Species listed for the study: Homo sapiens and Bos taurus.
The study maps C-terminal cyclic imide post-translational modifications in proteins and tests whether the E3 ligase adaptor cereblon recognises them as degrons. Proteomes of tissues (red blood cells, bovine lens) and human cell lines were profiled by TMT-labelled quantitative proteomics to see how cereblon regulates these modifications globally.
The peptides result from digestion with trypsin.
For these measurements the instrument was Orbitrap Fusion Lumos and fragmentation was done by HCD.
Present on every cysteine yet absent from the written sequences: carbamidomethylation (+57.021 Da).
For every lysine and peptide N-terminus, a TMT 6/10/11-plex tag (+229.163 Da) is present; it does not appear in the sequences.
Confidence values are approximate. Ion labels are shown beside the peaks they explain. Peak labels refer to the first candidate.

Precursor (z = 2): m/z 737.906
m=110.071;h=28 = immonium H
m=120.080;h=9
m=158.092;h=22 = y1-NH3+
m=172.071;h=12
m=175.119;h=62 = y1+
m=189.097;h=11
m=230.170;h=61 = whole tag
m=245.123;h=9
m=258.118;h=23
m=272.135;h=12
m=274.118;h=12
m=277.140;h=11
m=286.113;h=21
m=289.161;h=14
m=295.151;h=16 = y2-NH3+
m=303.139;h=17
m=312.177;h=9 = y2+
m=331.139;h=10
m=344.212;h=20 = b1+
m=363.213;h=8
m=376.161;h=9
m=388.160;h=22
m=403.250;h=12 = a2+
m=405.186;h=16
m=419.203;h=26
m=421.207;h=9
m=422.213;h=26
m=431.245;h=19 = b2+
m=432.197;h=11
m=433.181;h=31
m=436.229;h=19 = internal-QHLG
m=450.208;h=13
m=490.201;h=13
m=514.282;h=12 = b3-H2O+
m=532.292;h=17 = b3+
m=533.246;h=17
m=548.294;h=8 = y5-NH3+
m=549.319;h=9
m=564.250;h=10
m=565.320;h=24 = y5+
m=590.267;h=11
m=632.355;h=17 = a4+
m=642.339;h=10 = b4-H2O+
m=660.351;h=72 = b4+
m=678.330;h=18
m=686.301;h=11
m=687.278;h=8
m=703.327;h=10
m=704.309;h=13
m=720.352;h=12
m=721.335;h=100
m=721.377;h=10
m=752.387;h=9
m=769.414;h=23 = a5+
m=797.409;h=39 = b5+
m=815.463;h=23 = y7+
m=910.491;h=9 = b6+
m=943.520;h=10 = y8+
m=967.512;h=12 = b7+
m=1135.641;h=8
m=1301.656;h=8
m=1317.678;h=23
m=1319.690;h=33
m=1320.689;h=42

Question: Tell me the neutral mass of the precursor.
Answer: Applying (m/z − 1.00728) × 2 yields 1473.797 Da.

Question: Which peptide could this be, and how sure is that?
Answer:
1. NSTQHLGPVHR (confident)

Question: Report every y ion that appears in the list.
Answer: y1, y2, y5, y7 and y8.

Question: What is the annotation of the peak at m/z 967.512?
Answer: The annotation at m/z 967.512 is b7+, which stands for the first 7 residues (NSTQHLG), charge 1+.

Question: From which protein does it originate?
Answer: Nck-associated protein 1-like (NCKAP1L, P55160, Homo sapiens), residues 69 to 79 (shared; other genes: 1).

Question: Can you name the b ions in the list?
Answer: b1, b2, b3, b4, b5, b6 and b7.